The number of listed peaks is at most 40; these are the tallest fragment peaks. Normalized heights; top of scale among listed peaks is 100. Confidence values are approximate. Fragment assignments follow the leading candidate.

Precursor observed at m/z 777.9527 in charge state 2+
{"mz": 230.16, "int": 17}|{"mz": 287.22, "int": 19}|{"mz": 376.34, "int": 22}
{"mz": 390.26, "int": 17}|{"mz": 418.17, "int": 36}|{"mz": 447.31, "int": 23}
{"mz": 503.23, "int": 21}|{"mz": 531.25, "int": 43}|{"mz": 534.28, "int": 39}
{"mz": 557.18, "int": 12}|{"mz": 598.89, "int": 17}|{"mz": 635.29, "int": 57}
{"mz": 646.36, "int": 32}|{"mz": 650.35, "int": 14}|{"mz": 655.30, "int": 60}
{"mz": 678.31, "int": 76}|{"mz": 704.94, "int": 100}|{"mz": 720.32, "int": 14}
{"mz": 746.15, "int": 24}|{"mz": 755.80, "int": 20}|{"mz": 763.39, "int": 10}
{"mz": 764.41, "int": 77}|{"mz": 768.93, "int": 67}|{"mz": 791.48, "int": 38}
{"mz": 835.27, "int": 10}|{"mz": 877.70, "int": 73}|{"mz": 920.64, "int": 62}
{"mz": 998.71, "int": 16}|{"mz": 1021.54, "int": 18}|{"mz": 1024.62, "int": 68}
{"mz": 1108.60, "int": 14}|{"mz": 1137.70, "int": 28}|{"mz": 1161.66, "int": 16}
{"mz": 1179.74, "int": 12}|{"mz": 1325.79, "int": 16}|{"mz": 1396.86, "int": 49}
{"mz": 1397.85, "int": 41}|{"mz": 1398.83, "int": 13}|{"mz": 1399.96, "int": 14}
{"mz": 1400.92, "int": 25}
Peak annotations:
b1: 287.22
y1: 376.34
a2: 390.26
b2: 418.17
y2: 447.31
a3: 503.23
b3: 531.25
y3: 534.28
y4: 635.29
a4: 650.35
b4: 678.31
a5: 763.39
y5: 764.41
precursor-H2O(2+): 768.93
b5: 791.48
y6: 877.70
b6: 920.64
b7: 1021.54
y7: 1024.62
b8: 1108.60
y8: 1137.70
b9-H2O: 1161.66
b9: 1179.74
Match: [TMT6plex]-GMLFIETSAK[TMT6plex]
Match confidence: almost certain
Chemical formula: C65[13C]8H121N13[15N]2O19S
Calculated monoisotopic mass: 1553.8893 Da
Precursor mass error: +1.0 ppm
Protein: Ras-related protein RABC1 (PAPYR_8678, A0ABQ8UFP7)
Protein positions: 558-567
Residues the ladder does not order: none

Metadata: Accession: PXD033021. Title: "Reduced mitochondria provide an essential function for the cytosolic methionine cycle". Sample source (organism): Paratrimastix pyriformis. Experimental condition: material: cells; tmt channels: differential centrifugation subcellular fractions (LOPIT). The enzyme used for digestion was trypsin. Data were collected with CID fragmentation on Orbitrap Fusion. Fragment m/z values are accurate only to about 0.5.